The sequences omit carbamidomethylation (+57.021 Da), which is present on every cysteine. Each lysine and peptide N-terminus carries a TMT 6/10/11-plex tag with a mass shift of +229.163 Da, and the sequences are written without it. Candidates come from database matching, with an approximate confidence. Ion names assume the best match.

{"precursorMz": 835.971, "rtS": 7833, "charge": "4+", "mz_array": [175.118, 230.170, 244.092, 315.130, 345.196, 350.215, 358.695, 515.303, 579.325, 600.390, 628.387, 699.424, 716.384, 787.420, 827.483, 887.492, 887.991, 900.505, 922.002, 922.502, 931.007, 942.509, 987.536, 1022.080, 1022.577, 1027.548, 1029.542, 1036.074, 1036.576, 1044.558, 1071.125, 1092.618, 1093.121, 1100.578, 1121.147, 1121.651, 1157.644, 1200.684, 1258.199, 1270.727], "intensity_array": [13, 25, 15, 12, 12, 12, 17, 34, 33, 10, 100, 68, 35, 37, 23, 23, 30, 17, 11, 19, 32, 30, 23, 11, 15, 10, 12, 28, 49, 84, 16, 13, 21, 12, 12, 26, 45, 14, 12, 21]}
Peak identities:
  175.118 y1
  230.170 cleaved tag
  244.092 int QD
  315.130 int AQD
  345.196 b1
  358.695 y5(2+)
  515.303 b3
  579.325 y4
  600.390 a4
  628.387 b4
  699.424 b5
  716.384 y5
  787.420 y6
  827.483 b6
  887.492 b13(2+)
  887.991 b13(2+) isotope
  900.505 y7
  922.002 b14-18(2+)
  922.502 b14-17(2+)
  931.007 b14(2+)
  942.509 b7
  987.536 y8
  1029.542 b8
  1036.074 b16(2+)
  1036.576 b16(2+) isotope
  1044.558 y9
  1092.618 b17(2+)
  1093.121 b17(2+) isotope
  1100.578 b9
  1121.147 y18(2+)
  1121.651 y18(2+) isotope
  1157.644 y10
  1270.727 y11
Top hit: DLGLAQDSATNTKSPILLGSLAHQIYR
How sure: 0.99
PTMs: only the fixed ones; Monoisotopic mass: 3339.8556 Da; Intensity explained: 91%; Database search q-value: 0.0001; Protein: 3-hydroxyisobutyrate dehydrogenase (HIBADH, A0ABI7XB76); Protein's organism: Felis catus; Observed mass: 3339.855 Da

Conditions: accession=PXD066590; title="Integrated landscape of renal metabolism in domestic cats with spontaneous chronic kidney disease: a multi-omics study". Sample source (organism): Felis catus. Experimental condition: material: kidney medulla. Proteolytic enzyme: trypsin. Mass spectrometer: Orbitrap Fusion Lumos.